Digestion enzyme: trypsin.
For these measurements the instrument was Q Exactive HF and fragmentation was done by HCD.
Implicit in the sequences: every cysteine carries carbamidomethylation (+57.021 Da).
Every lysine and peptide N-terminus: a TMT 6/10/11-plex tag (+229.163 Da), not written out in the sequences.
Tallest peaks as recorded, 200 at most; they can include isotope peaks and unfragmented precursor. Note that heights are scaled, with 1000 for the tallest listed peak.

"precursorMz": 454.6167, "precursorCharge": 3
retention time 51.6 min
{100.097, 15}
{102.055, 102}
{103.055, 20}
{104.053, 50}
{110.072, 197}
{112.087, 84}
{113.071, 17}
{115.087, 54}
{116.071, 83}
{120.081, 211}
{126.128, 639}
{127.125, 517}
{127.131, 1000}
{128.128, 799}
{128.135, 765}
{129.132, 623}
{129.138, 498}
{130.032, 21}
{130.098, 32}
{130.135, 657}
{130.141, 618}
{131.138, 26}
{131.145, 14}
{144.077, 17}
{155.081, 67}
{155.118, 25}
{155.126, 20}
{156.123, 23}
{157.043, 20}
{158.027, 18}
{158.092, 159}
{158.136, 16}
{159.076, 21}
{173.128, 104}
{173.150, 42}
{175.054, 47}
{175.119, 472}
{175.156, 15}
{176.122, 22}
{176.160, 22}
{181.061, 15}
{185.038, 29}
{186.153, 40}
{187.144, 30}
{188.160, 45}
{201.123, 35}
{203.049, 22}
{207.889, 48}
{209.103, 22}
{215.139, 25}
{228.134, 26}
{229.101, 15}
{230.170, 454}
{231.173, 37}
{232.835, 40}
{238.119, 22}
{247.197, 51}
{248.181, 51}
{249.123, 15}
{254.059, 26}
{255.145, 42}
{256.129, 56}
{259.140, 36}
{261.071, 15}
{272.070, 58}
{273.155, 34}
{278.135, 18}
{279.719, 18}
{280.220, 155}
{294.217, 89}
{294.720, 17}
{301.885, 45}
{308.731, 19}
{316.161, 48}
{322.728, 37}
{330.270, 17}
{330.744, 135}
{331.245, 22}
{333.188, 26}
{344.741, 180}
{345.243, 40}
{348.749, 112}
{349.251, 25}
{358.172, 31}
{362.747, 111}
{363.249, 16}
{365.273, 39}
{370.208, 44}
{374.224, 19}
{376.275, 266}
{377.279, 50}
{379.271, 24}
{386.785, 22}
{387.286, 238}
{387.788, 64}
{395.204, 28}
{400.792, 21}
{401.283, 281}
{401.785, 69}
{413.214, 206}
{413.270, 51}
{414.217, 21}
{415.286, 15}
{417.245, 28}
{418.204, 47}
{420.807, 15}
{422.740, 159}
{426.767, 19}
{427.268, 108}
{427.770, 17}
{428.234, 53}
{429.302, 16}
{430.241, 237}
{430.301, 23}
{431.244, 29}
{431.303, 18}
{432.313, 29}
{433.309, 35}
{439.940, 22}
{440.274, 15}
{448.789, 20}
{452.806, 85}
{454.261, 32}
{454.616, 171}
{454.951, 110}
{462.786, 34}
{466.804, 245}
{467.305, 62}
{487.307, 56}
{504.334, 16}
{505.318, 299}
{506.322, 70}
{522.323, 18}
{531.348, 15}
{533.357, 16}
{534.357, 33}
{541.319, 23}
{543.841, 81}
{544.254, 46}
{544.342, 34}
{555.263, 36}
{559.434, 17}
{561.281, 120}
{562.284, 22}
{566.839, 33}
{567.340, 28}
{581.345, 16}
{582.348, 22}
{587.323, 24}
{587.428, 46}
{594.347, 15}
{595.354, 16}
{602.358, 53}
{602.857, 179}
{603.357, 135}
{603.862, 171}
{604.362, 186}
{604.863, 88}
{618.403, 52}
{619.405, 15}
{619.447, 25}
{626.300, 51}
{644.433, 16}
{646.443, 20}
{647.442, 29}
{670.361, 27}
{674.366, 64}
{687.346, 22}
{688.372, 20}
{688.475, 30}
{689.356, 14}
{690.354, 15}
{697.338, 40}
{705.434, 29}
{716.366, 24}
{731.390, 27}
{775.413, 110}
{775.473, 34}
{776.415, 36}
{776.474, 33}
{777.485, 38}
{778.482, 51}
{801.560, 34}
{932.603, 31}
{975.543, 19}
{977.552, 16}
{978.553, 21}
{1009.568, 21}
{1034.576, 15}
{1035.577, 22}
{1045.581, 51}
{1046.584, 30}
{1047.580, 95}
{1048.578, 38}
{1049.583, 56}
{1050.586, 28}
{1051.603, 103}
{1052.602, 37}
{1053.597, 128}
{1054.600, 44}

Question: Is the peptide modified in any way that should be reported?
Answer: None.

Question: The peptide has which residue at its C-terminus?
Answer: Arginine, written R.

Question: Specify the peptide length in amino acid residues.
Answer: Number of residues: 8.

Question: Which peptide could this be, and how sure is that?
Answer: {"KTIMPGTR": "99%"}

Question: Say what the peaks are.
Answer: 127.13 = reporter ion; 128.13 = reporter ion; 128.14 = reporter ion; 130.14 = reporter ion; 126.13 = reporter ion; 129.13 = reporter ion; 130.14 = reporter ion; 127.13 = reporter ion; 129.14 = reporter ion; 175.12 = y1; 230.17 = intact tag; 401.28 = b3^2; 466.80 = b4^2; 430.24 = y4; 413.21 = y4-17; 344.74 = b2^2; 454.62 = precursor^3; 158.09 = y1-17; 561.28 = y5; 454.95 = precursor^3+i; 775.41 = y7; 294.22 = b1^2; 112.09 = Imm-R-17; 543.84 = b6^2; 401.79 = b3^2+i; 674.37 = y6; 467.31 = b4^2+i; 256.13 = int. PGT; 104.05 = Imm-M; 316.16 = y3-17; 587.43 = b1; 544.25 = y5-17; 345.24 = b2^2+i; 231.17 = intact tag+i; 259.14 = y2-17; 776.42 = y7+i; 544.34 = b6^2+i; 801.56 = b3; 932.60 = b4; 688.48 = b2; 431.24 = y4+i; 333.19 = y3; 131.14 = reporter ion; 176.12 = y1+i; 238.12 = int. PGT-18; 562.28 = y5+i; 414.22 = y4-17+i; 294.72 = b1^2+i; 559.43 = a1; 131.15 = reporter ion

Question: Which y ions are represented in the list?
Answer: y1, y3, y4, y5, y6 and y7.